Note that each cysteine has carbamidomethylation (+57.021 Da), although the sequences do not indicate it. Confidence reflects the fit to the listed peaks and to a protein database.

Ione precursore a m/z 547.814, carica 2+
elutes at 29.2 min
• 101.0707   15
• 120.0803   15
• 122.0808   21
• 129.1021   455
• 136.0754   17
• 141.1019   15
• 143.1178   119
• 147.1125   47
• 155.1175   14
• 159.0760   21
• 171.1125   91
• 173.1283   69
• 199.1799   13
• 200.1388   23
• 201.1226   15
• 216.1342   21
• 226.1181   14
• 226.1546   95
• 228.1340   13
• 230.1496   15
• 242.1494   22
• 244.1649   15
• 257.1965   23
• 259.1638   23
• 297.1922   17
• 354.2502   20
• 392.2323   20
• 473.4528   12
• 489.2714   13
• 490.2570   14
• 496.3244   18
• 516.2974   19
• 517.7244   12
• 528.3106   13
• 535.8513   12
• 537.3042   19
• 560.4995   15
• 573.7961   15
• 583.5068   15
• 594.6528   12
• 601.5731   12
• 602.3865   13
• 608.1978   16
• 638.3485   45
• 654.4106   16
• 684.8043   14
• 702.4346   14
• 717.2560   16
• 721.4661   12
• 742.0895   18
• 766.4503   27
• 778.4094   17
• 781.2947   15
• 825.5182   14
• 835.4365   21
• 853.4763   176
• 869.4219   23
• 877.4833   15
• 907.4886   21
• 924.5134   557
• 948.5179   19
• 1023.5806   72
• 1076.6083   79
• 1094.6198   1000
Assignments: [(147.1125, "y1"), (537.3042, "y4"), (638.3485, "y5"), (766.4503, "y6"), (853.4763, "y7"), (924.5134, "y8"), (1023.5806, "y9"), (171.1125, "b2"), (242.1494, "b3"), (835.4365, "b8"), (948.5179, "b9"), (129.1021, "y1-H2O"), (907.4886, "y8-NH3"), (143.1178, "a2"), (1094.6198, "precursor"), (136.0754, "Imm-Y")]
Candidate peptides:
1) AVASKTYNLK (0.99)
Formula: C49H83N13O15 | Matched intensity: 74% | Bond coverage: 8 of 9 | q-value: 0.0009 | Precursor neutral mass: 1093.613 Da | Residues the ladder does not order: Y7-N8

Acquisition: Organism(s): Homo sapiens. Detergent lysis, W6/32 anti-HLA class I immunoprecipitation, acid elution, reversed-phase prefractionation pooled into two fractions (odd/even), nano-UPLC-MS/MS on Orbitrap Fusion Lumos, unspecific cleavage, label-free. Digestion enzyme: none used. Source instrument: Orbitrap Fusion Lumos.